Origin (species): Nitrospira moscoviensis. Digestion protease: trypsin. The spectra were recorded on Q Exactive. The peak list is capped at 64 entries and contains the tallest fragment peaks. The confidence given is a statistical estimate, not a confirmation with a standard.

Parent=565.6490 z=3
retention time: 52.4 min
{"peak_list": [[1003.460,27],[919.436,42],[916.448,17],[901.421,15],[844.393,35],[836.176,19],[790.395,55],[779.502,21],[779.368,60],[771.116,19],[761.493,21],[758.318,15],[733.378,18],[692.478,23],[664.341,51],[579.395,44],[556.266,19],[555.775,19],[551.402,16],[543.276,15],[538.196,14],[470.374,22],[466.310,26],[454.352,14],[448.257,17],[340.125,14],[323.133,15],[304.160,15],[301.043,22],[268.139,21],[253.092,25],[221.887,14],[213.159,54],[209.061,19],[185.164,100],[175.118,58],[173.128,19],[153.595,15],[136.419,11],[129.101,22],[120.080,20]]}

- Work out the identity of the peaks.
  y(1) +R 175.12, y(2) +E 304.16, y(5) +VFN 664.34, y(6) +D 779.37, y(8) +SH 1003.46, b(4) 466.31, b(5) +I 579.40, b(6) +L 692.48, b(7) +S 779.50, b(7)-H2O 761.49, a(5) 551.40, internal SHD 340.13, immonium F 120.08

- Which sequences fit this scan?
  RPVLILSHDVFNER
Confidence in the match: confident
Not ruled out: -

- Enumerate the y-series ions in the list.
  y1, y2, y5, y6 and y8.

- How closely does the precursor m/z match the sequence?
  Calc. m/z 565.6494, error -0.7 ppm.

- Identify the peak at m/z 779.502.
  m/z 779.502, ion b(7), the first 7 residues (RPVLILS), charge 1+.

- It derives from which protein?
  mRNA interferase (NITMOv2_0790, A0A0K2G8G0), residues 26 to 39.